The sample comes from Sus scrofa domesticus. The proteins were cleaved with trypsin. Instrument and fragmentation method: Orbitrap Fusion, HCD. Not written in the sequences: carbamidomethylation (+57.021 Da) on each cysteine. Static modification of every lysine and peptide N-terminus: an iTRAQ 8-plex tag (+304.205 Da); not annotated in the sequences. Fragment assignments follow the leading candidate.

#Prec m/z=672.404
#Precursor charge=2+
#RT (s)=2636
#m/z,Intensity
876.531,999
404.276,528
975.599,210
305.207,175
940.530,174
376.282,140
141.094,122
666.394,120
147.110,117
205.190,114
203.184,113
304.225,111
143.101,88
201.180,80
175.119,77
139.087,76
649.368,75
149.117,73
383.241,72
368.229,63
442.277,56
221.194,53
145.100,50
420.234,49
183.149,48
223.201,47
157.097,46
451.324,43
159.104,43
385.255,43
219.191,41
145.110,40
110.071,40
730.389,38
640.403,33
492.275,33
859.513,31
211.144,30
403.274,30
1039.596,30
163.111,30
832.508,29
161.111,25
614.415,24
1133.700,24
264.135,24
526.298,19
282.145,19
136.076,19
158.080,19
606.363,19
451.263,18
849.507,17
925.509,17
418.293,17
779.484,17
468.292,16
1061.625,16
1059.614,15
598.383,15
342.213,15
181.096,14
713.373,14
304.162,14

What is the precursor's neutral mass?
1342.793 Da, calculated as (m/z − 1.00728) × 2.

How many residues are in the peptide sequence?
9 residues.

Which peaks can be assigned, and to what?
175.119 y1 | 368.229 y3-NH3 | 376.282 a1 | 385.255 y3 | 404.276 b1 | 468.292 y4-CH4SO | 614.415 b3 | 640.403 precursor-CH4SO 2+ | 666.394 y6-CH4SO | 713.373 y6-NH3 | 730.389 y6 | 876.531 y8-CH4SO | 940.530 y8

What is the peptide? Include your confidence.
  VPIPTM(+15.99)PIR | high

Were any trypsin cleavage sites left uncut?
There are none.

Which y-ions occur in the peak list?
y1, y3, y6 and y8.

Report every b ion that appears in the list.
b1 and b3.

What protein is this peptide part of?
Titin (A0A480SN35), residues 4409 to 4417.